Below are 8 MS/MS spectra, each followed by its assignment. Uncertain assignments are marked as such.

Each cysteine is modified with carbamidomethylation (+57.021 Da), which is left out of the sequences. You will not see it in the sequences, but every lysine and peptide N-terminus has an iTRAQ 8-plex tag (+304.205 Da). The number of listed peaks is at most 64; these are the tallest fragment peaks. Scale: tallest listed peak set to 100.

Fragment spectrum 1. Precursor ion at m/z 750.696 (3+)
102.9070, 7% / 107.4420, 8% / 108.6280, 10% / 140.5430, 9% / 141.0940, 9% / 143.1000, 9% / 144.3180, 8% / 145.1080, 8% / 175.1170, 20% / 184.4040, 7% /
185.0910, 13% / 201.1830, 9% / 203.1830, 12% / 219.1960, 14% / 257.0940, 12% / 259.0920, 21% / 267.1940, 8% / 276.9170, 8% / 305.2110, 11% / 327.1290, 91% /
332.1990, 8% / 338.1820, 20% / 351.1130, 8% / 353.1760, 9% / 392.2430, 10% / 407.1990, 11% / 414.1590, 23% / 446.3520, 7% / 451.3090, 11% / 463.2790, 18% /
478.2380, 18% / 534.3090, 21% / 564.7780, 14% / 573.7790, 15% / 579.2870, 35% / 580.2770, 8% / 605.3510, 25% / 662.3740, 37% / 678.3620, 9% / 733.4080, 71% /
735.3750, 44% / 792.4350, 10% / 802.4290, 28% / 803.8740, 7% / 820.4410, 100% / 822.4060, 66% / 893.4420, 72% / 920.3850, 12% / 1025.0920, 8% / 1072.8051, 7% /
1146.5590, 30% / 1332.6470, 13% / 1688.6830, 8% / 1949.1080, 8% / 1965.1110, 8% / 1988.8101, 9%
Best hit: SAAAGASPNDLASGVTAS[Phospho]YR
Confidence: very strong
Modifications: phosphorylation on S18 | Chemical formula: C84[13C]7H149N27[15N]O36P
Annotation: {"175.1170": "y1", "338.1820": "y2", "920.3850": "y8", "392.2430": "b1", "463.2790": "b2", "534.3090": "b3", "605.3510": "b4", "662.3740": "b5", "733.4080": "b6", "820.4410": "b7", "1146.5590": "b10", "407.1990": "y3-H3PO4", "478.2380": "y4-H3PO4", "579.2870": "y5-H3PO4", "678.3620": "y6-H3PO4", "735.3750": "y7-H3PO4", "822.4060": "y8-H3PO4", "893.4420": "y9-H3PO4", "1332.6470": "y13-H3PO4", "802.4290": "b7-H2O", "185.0910": "internal SP", "327.1290": "internal PND", "414.1590": "internal SPND", "305.2110": "tag ion"}

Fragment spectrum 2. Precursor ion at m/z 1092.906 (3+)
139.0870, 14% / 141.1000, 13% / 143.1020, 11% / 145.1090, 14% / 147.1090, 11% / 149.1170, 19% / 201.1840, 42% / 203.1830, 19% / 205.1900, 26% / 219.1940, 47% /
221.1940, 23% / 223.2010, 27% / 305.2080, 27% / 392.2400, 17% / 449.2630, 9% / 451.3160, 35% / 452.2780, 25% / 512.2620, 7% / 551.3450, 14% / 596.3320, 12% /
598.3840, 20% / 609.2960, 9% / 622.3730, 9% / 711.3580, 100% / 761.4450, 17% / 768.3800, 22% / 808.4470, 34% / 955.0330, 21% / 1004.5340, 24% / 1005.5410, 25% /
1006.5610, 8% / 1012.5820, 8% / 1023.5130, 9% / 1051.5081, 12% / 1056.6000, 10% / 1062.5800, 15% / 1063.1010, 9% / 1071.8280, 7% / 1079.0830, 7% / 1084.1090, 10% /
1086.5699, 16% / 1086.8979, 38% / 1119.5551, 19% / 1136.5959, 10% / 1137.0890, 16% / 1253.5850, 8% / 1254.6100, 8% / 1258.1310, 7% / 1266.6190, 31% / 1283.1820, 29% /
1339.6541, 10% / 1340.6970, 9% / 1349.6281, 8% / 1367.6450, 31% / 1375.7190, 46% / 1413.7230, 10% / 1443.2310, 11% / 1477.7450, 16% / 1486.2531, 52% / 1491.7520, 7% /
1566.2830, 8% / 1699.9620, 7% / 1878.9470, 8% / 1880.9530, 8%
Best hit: SGFDGPWTTNPLKFDNEYFK isolated at M+1
Confidence: very strong
Modifications: only the fixed ones | Chemical formula: C132[13C]21H223N34[15N]3O42
Annotation: {"451.3160": "y1", "598.3840": "y2", "761.4450": "y3", "1004.5340": "y5", "1119.5551": "y6", "1266.6190": "y7", "955.0330": "y10(2+)", "1062.5800": "y12(2+)", "1283.1820": "y16(2+)", "1340.6970": "y17(2+)", "392.2400": "b1", "449.2630": "b2", "596.3320": "b3", "711.3580": "b4", "768.3800": "b5", "1051.5081": "b7", "1367.6450": "b10", "1005.5410": "b13(2+)", "1079.0830": "b14(2+)", "1136.5959": "b15(2+)", "1258.1310": "b17(2+)", "1339.6541": "b18(2+)", "1349.6281": "b10-H2O", "1023.5130": "a7", "1086.5699": "prec-H2O(3+)", "1086.8979": "prec-NH3(3+)", "1137.0890": "b15(2+) 13C"}

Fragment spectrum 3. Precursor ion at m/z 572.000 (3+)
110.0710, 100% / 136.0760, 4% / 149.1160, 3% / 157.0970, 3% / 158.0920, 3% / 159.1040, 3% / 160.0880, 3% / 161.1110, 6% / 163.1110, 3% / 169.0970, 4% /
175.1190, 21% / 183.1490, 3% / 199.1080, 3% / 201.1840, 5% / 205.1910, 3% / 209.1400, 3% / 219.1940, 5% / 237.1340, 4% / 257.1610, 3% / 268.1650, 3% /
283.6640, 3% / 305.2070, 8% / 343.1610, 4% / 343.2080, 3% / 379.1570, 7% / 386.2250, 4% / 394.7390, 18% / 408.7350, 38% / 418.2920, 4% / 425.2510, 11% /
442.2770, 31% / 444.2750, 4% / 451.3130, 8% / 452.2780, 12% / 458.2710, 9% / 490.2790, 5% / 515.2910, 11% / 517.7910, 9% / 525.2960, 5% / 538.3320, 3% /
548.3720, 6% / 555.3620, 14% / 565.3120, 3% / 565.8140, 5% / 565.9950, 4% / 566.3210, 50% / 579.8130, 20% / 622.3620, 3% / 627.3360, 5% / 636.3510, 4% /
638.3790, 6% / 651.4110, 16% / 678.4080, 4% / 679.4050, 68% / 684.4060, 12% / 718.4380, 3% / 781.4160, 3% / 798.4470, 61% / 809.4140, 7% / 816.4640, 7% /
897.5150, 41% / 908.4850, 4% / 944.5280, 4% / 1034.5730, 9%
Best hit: FNLHVNEIPAVR isolated at M+1
Confidence: very strong
Modifications: only the fixed ones | Chemical formula: C71[13C]7H125N22[15N]O20
Annotation: {"175.1190": "y1", "442.2770": "y4", "555.3620": "y5", "684.4060": "y6", "798.4470": "y7", "897.5150": "y8", "1034.5730": "y9", "517.7910": "y9(2+)", "452.2780": "b1", "566.3210": "b2", "679.4050": "b3", "816.4640": "b4", "408.7350": "b4(2+)", "458.2710": "b5(2+)", "515.2910": "b6(2+)", "579.8130": "b7(2+)", "636.3510": "b8(2+)", "158.0920": "y1-NH3", "257.1610": "y2-NH3", "425.2510": "y4-NH3", "781.4160": "y7-NH3", "565.8140": "y10-NH3(2+)", "538.3320": "a2", "651.4110": "a3", "565.9950": "prec-NH3(3+)", "169.0970": "internal PA", "209.1400": "internal HV-CO", "237.1340": "internal HV", "268.1650": "internal PAV", "343.1610": "internal VNE", "110.0710": "H immonium"}

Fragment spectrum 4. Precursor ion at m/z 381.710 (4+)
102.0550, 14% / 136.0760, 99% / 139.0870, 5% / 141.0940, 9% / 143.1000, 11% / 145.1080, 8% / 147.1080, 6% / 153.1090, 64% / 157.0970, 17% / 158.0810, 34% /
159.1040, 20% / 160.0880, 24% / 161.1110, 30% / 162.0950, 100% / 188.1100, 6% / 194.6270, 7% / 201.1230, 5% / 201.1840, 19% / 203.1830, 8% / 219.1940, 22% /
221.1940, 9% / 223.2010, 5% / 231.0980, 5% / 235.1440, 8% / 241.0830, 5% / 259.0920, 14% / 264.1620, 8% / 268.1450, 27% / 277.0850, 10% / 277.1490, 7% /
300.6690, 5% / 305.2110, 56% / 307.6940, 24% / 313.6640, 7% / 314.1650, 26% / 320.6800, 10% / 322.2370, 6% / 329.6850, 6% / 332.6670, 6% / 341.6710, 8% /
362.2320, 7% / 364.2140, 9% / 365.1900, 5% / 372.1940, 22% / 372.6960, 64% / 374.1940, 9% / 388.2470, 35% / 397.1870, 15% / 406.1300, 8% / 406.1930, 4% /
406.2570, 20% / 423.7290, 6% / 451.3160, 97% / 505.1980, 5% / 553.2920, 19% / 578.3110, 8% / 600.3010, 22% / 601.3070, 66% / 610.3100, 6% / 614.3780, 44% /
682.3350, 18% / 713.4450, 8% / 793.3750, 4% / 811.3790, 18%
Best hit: TM[Oxidation]EEVYK
Confidence: very strong
Modifications: oxidation on M2 | Chemical formula: C53[13C]14H110N14[15N]2O21S
Annotation: {"451.3160": "y1", "614.3780": "y2", "307.6940": "y2(2+)", "713.4450": "y3", "406.2570": "b1", "553.2920": "b2", "682.3350": "b3", "811.3790": "b4", "102.0550": "E immonium", "136.0760": "Y immonium", "305.2110": "tag ion"}

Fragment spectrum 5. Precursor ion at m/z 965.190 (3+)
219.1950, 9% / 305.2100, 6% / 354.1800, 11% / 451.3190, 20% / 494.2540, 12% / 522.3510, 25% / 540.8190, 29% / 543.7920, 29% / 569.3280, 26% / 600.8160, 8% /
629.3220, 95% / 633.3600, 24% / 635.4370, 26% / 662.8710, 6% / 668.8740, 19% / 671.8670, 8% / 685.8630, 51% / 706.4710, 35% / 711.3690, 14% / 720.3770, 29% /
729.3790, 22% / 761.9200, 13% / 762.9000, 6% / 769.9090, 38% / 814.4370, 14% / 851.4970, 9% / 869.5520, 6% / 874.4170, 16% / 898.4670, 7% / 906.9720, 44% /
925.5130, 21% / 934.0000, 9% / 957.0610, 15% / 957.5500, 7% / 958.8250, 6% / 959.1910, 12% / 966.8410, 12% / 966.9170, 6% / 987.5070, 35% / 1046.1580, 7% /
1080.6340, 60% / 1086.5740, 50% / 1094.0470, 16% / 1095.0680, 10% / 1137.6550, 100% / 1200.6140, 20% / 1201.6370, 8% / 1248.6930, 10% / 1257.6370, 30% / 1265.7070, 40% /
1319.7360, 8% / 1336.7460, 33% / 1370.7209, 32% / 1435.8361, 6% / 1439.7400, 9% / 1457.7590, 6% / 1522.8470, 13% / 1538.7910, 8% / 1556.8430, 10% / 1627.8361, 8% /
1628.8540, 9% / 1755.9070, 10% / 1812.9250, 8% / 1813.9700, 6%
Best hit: GGEYYLVNGISVAQGPNYALAK isolated at M+1
Confidence: very strong
Modifications: only the fixed ones | Chemical formula: C118[13C]14H206N32[15N]2O38
Annotation: {"451.3190": "y1", "522.3510": "y2", "635.4370": "y3", "706.4710": "y4", "869.5520": "y5", "1080.6340": "y7", "540.8190": "y7(2+)", "1137.6550": "y8", "569.3280": "y8(2+)", "1265.7070": "y9", "633.3600": "y9(2+)", "1336.7460": "y10", "668.8740": "y10(2+)", "1435.8361": "y11", "1522.8470": "y12", "761.9200": "y12(2+)", "711.3690": "b4", "874.4170": "b5", "987.5070": "b6", "1086.5740": "b7", "1200.6140": "b8", "1257.6370": "b9", "1370.7209": "b10", "1457.7590": "b11", "1556.8430": "b12", "1627.8361": "b13", "1755.9070": "b14", "1812.9250": "b15", "1248.6930": "y9-NH3", "1319.7360": "y10-NH3", "1439.7400": "b11-H2O", "1538.7910": "b12-H2O", "959.1910": "prec-NH3(3+)", "305.2100": "tag ion"}

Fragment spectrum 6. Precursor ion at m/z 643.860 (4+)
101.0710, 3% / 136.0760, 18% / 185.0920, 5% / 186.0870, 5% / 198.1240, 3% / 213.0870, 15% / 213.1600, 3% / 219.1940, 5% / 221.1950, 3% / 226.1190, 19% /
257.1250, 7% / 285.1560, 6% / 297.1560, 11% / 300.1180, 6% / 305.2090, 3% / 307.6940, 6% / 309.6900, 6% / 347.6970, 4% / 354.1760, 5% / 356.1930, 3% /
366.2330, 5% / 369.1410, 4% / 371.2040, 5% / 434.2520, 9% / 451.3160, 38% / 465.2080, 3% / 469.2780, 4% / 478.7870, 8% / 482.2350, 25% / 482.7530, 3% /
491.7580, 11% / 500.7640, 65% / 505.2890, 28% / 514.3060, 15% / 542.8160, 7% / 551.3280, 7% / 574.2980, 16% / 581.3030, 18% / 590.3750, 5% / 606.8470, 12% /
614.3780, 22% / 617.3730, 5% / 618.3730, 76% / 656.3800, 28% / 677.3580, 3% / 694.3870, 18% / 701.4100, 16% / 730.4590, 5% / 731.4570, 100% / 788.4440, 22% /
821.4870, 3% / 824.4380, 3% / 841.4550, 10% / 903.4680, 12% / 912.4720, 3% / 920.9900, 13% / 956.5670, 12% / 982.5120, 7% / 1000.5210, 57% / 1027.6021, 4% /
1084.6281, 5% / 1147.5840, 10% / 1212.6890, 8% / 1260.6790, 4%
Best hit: EAILPQAGQVLFPDSSYK isolated at M+1
Confidence: very strong
Modifications: only the fixed ones | Chemical formula: C104[13C]14H187N27[15N]2O34
Annotation: {"451.3160": "y1", "614.3780": "y2", "307.6940": "y2(2+)", "701.4100": "y3", "788.4440": "y4", "903.4680": "y5", "1000.5210": "y6", "500.7640": "y6(2+)", "1147.5840": "y7", "574.2980": "y7(2+)", "1260.6790": "y8", "920.9900": "y14(2+)", "434.2520": "b1", "505.2890": "b2", "618.3730": "b3", "731.4570": "b4", "956.5670": "b6", "1027.6021": "b7", "1084.6281": "b8", "1212.6890": "b9", "982.5120": "y6-H2O", "491.7580": "y6-H2O(2+)", "912.4720": "y14-NH3(2+)", "590.3750": "a3", "185.0920": "internal PD-CO", "186.0870": "internal GQ", "198.1240": "internal PQ-CO", "213.0870": "internal PD", "213.1600": "internal VL", "226.1190": "internal PQ", "257.1250": "internal QAG", "285.1560": "internal GQV", "297.1560": "internal PQA", "300.1180": "internal PDS", "354.1760": "internal PQAG", "356.1930": "internal AGQV", "482.2350": "internal PQAGQ", "581.3030": "internal PQAGQV", "101.0710": "Q immonium", "136.0760": "Y immonium", "305.2090": "tag ion"}

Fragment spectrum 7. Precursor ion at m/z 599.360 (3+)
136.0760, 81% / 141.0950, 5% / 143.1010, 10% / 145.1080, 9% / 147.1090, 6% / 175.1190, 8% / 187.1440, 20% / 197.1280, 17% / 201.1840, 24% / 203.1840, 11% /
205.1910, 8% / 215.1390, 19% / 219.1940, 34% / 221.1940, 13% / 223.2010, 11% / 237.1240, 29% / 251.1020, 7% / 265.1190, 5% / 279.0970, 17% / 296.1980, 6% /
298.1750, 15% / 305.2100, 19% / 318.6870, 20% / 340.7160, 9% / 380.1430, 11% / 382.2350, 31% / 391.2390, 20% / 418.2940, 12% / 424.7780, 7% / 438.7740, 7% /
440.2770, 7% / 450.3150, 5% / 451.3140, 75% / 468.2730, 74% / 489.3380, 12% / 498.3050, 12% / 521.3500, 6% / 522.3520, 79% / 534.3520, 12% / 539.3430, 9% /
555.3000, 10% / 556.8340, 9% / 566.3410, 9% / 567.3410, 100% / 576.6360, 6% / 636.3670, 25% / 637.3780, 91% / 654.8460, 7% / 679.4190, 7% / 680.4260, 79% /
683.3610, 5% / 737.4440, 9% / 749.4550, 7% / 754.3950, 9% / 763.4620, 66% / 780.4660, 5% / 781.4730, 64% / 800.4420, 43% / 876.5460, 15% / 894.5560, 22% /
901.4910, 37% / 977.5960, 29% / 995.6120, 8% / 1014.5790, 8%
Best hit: YVLTLTYDAK isolated at M+1
Confidence: very strong
Modifications: only the fixed ones | Chemical formula: C70[13C]14H135N17[15N]2O23
Annotation: {"451.3140": "y1", "522.3520": "y2", "637.3780": "y3", "800.4420": "y4", "901.4910": "y5", "1014.5790": "y6", "468.2730": "b1", "567.3410": "b2", "680.4260": "b3", "781.4730": "b4", "894.5560": "b5", "995.6120": "b6", "763.4620": "b4-H2O", "876.5460": "b5-H2O", "977.5960": "b6-H2O", "440.2770": "a1", "539.3430": "a2", "187.1440": "internal LT-CO", "197.1280": "internal LT-H2O", "215.1390": "internal LT", "237.1240": "internal TY-CO", "251.1020": "internal YD-CO", "265.1190": "internal TY", "279.0970": "internal YD", "380.1430": "internal TYD", "136.0760": "Y immonium", "305.2100": "tag ion"}

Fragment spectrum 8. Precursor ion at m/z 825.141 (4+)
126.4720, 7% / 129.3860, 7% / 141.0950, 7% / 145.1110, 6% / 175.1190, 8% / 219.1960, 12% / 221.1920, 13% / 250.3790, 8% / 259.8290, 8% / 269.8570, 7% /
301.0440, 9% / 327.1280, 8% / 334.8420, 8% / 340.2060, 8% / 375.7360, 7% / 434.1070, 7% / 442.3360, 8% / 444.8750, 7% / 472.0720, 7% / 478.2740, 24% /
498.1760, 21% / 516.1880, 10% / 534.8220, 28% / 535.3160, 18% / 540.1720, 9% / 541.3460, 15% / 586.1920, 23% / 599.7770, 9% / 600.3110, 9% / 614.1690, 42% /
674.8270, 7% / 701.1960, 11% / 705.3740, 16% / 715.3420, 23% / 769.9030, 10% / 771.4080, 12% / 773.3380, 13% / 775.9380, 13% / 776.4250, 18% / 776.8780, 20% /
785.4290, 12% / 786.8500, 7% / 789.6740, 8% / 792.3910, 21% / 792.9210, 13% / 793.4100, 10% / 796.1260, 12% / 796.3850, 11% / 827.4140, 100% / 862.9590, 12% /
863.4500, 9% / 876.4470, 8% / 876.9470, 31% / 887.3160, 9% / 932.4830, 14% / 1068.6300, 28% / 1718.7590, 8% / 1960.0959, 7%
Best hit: LIEHTGLPEDEDVPAKDESPDTS[Phospho]D
Confidence: moderate
Runners-up: LIEHTGLPEDEDVPAKDESPDT[Phospho]SD [very weak]; LIEHTGLPEDEDVPAKDES[Phospho]PDTSD [very weak]
Localization is not certain.
Annotation, assuming the first: {"301.0440": "y2", "614.1690": "y5", "701.1960": "y6", "773.3380": "y11(2+)", "478.2740": "b6(2+)", "1068.6300": "b7", "534.8220": "b7(2+)", "705.3740": "b10(2+)", "769.9030": "b11(2+)", "827.4140": "b12(2+)", "876.9470": "b13(2+)", "516.1880": "y5-H3PO4"}

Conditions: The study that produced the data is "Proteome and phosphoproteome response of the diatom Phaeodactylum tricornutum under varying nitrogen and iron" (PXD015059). This sample is of Phaeodactylum tricornutum origin. The digest was prepared with trypsin. MS instrument: LTQ Orbitrap Velos.